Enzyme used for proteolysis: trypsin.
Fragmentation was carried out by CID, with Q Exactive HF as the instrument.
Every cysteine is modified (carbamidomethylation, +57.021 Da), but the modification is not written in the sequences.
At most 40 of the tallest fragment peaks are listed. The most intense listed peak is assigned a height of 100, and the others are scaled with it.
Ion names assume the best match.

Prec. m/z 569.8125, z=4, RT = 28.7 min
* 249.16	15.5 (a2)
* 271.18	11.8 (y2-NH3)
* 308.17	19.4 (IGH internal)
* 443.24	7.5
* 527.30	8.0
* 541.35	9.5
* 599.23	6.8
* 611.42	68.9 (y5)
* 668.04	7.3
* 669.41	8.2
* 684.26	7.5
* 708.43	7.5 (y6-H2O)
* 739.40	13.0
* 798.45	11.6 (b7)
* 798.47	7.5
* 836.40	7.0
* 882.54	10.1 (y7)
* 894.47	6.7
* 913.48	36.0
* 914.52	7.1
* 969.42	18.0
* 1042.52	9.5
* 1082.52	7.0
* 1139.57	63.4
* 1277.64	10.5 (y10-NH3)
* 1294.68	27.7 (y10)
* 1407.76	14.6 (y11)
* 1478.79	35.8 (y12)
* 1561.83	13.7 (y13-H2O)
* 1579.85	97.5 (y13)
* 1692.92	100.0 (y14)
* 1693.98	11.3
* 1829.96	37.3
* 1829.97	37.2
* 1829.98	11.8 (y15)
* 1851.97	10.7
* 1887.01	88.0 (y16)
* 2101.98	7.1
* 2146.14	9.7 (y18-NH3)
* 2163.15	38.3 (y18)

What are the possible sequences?
LYIGHLTALCHDRDPLILR, almost certain, 99%

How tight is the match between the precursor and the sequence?
Against the calculated m/z of 569.8138, the error is -2.2 ppm.

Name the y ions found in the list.
y5, y7, y10, y11, y12, y13, y14, y15, y16 and y18.

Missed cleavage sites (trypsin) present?
1 altogether: after R13.